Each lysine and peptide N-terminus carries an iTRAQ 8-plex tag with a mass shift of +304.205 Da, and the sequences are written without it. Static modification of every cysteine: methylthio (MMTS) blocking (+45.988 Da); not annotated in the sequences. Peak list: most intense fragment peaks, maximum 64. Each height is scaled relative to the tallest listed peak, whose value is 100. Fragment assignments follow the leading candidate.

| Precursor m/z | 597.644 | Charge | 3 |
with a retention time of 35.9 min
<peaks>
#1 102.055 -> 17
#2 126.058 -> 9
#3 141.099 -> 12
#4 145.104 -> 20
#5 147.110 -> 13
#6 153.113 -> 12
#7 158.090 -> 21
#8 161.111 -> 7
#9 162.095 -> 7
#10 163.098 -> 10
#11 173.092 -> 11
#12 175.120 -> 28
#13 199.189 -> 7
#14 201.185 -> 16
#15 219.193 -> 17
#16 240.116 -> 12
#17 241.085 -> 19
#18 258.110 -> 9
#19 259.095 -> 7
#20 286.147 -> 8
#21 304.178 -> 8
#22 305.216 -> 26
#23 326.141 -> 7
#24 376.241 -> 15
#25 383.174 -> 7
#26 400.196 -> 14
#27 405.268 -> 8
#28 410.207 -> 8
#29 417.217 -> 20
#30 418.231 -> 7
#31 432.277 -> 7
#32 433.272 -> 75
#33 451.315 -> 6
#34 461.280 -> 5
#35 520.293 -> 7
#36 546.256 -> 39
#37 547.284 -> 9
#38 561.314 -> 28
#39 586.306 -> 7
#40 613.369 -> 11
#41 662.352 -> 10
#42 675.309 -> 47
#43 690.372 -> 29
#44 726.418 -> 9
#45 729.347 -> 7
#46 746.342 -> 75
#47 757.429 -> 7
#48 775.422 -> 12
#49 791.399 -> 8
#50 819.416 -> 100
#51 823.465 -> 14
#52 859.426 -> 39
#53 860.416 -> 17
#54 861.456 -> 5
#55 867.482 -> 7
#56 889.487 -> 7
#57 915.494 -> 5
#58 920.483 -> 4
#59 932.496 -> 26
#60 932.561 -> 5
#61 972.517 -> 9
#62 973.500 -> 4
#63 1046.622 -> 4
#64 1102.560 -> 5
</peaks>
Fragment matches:
102.055	Imm-E
158.090	y1-NH3
175.120	y1
258.110	QE internal
286.147	y2-NH3
400.196	y3-NH3
417.217	y3
433.272	b1
546.256	y4
675.309	y5
690.372	b3
746.342	y6
819.416	b4
859.426	y7
932.496	b5
972.517	y8
Putative peptide: QQEELLAEENQR
Reliability: confident, 99%
Runners-up: none
PTMs: only the fixed ones
Explained intensity: 54%
Bond coverage: 9 of 11
Protein: Plectin (PLEC, Q15149)
Species: Homo sapiens
Measured neutral mass: 1789.910 Da
Residues the ladder does not order: Q2-E3, N10-Q11

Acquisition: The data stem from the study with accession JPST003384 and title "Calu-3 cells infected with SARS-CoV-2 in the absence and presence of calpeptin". Species of origin: Homo sapiens. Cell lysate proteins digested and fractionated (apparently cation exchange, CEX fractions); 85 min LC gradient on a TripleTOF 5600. Sample details: strain: Calu-3; material: cells. The digest was prepared with trypsin. Data acquired on TripleTOF 5600.